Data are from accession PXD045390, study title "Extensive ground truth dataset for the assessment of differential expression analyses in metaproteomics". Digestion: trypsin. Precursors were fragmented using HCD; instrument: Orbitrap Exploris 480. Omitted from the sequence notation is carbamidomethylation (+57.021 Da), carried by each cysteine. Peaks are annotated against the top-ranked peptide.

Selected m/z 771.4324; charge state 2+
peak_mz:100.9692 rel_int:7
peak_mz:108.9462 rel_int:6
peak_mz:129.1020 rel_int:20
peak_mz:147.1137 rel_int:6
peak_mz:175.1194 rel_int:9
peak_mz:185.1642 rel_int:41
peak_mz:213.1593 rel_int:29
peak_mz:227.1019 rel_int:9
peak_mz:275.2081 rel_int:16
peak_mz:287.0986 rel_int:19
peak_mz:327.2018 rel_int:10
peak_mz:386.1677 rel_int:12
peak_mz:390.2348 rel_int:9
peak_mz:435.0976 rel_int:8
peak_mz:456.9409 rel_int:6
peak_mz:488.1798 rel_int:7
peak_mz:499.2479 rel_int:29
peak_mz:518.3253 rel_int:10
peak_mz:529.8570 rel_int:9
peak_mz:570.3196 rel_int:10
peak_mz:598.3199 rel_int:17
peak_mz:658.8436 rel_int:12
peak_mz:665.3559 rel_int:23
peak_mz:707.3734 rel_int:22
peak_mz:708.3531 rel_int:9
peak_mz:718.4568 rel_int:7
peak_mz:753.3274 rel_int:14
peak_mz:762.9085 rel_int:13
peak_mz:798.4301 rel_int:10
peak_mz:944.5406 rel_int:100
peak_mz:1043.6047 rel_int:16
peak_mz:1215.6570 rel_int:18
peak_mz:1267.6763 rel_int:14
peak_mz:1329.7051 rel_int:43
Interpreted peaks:
mz,ion
147.1137,y1
275.2081,y2
390.2348,y3
518.3253,y4
718.4568,y6
944.5406,y8
1043.6047,y9
1215.6570,y11
1329.7051,y12
665.3559,y12++
213.1593,b2
327.2018,b3
499.2479,b5
598.3199,b6
1267.6763,b12
129.1020,y1-H2O
185.1642,a2
762.9085,precursor-NH3++
227.1019,internal PE
287.0986,internal NGD
386.1677,internal VNGD
Peptide: IVNGDVPESLKDKK
Estimated probability: 99%
Not ruled out: n/a
Calculated monoisotopic mass: 1540.8461 Da; Error: +2.7 ppm; Explained intensity: 78%; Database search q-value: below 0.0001; Measured neutral mass: 1540.850 Da; Order taken from the database: I1-V2, G4-D5, P7-E8, S9-L10